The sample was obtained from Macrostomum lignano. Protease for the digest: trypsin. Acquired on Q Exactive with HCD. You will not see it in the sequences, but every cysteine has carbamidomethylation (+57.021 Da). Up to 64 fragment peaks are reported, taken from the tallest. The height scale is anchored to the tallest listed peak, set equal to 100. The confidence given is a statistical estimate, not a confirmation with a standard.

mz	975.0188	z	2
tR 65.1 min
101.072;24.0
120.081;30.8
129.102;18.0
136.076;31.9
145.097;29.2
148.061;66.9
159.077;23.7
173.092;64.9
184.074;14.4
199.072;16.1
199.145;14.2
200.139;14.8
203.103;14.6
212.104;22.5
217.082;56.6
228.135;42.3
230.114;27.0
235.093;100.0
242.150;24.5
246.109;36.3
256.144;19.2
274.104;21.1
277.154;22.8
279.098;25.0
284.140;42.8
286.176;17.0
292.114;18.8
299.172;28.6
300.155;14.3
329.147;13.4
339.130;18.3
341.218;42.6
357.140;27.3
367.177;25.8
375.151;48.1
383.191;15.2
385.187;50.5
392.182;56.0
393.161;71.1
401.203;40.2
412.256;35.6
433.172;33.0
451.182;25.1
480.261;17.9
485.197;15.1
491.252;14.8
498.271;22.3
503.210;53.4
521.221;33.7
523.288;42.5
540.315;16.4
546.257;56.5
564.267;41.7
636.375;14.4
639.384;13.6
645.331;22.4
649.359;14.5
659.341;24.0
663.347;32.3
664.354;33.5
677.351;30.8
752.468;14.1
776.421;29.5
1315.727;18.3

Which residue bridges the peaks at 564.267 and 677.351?
A difference of 113.084 is observed; it matches leucine or isoleucine (L/I), residue mass 113.084.

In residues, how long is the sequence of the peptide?
18 residues in total.

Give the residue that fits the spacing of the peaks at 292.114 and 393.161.
With a residue mass of 101.048, threonine (T) matches the gap of 101.047.

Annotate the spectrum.
y1 +E 148.061 | y2 +S 235.093 | y3 +G 292.114 | y4 +T 393.161 | y5 +Q 521.221 | b2 +TA 173.092 | b3 +I 286.176 | b4 +D 401.203 | b5 +Y 564.267 | b6 +L 677.351 | b7 +V 776.421 | b12 1315.727 | y2-H2O 217.082 | y3-H2O 274.104 | y4-H2O 375.151 | y5-H2O 503.210 | b4-H2O 383.191 | b5-H2O 546.257 | b6-H2O 659.341 | a2 145.097 | a6 649.359 | int(TG) 159.077 | int(VQ-CO) 200.139 | int(QT-H2O) 212.104 | int(VQ) 228.135 | int(QT) 230.114 | int(LQ) 242.150 | int(TGS) 246.109 | int(YL) 277.154 | int(DY) 279.098 | int(VQA) 299.172 | int(AID) 300.155 | int(LVQ) 341.218 | int(IDY) 392.182 | int(LVQA) 412.256 | int(DYLV) 491.252 | Q immonium 101.072 | Y immonium 136.076

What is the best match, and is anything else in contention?
TAIDYLVQALNLLQTGSE
Reliability: 0.99

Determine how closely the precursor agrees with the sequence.
The theoretical m/z is 975.0149, which gives an error of +4.0 ppm.

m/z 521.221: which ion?
The peak at m/z 521.221 comes from y5, that is, the last 5 residues (QTGSE), charge 1+.